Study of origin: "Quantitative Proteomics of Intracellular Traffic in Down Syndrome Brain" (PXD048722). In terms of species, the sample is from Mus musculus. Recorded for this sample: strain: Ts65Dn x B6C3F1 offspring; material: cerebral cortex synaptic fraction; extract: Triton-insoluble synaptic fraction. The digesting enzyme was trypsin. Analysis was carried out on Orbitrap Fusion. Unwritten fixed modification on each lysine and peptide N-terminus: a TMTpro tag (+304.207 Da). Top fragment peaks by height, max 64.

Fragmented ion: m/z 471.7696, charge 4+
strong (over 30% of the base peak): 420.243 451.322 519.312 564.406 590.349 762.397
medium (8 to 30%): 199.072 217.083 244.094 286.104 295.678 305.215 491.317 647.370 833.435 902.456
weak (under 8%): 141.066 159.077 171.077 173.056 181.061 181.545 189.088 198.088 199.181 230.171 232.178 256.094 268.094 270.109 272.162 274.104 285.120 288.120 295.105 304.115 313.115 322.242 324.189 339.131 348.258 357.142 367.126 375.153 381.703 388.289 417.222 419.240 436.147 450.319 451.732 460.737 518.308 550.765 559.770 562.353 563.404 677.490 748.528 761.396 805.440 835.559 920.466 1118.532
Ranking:
* DVAGDASESALLK [0.99]
Modified residues: only the fixed ones; Matched intensity: 82%; Bond coverage: 12 of 12; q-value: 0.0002; Source protein: Sodium/potassium-transporting ATPase subunit alpha-3 (Atp1a3, Q6PIC6); Precursor neutral mass: 1883.049 Da
Fragment assignments:
int. AS-H2O	141.066
int. AS	159.077
int. GD	173.056
int. SE-CO	189.088
int. SE-H2O	199.072
int. SE	217.083
int. AGD	244.094
int. DAS-H2O	256.094
int. ASE-H2O	270.109
int. SAL	272.162
int. DAS	274.104
int. SES-H2O	286.104
int. ASE	288.120
int. SES	304.115
intact tag	305.215
int. ASES	375.153
b1	420.243
y1	451.322
a2	491.317
b2	519.312
a3	562.353
y2	564.406
b3	590.349
b4	647.370
y3	677.490
y4	748.528
b5	762.397
a6	805.440
b6	833.435
y5	835.559
b7-H2O	902.456
b7	920.466
b9-H2O	1118.532